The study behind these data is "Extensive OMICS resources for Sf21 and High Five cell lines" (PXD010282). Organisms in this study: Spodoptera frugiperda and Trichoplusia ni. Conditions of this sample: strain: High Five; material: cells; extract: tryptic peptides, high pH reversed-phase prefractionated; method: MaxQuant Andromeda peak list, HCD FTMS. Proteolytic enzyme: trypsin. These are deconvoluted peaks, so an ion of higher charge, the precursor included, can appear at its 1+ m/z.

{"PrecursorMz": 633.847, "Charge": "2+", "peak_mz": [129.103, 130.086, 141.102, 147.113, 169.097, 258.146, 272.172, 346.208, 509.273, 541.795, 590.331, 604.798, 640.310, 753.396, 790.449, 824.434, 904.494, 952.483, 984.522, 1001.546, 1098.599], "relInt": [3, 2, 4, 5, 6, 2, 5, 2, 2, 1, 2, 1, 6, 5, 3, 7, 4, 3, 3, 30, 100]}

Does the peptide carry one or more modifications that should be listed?
No reportable modification.

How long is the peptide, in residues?
12 residues long.

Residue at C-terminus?
The residue is lysine (K).

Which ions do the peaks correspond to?
147.113 (y1+); 346.208 (y3+); 590.331 (y5+); 790.449 (y7+); 904.494 (y8+); 1001.546 (y9+); 1098.599 (y10+); 169.097 (b2+); 129.103 (y1-H2O+); 130.086 (y1-NH3+); 258.146 (y2-NH3+); 984.522 (y9-NH3+); 141.102 (a2+); 509.273 (int(PPNSL)); 640.310 (int(PPNSLM))

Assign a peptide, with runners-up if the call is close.
PAPPNSLMLAQK (0.99)

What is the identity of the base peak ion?
That's y10+ at m/z 1098.599, in other words the last 10 residues (PPNSLMLAQK), charge 1+.

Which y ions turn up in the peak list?
y1, y3, y5, y7, y8, y9 and y10.